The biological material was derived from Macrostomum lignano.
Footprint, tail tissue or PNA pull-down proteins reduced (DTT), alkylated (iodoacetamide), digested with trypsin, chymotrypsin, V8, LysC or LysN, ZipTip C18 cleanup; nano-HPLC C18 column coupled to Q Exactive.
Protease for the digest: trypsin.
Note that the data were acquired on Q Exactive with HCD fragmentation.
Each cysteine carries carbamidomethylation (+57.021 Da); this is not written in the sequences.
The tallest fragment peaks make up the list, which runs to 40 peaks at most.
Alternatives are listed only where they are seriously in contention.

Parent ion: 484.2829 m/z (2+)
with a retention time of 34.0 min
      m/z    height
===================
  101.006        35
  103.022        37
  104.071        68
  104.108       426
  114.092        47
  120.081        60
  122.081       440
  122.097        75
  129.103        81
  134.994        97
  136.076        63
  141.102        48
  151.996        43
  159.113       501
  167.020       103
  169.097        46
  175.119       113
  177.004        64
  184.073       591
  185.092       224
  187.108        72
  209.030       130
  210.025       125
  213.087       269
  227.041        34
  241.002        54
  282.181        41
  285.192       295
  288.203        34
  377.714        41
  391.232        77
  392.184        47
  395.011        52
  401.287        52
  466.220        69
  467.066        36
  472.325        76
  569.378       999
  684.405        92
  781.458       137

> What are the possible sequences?
SVPDPAIIR
Conf.: secure, 99%

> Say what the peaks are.
159.113 → a2
169.097 → b2-H2O
175.119 → y1
185.092 → int PD-CO
187.108 → b2
213.087 → int PD
282.181 → int PAI
285.192 → y5²⁺
288.203 → y2
391.232 → y7²⁺
401.287 → y3
472.325 → y4
569.378 → y5
684.405 → y6
781.458 → y7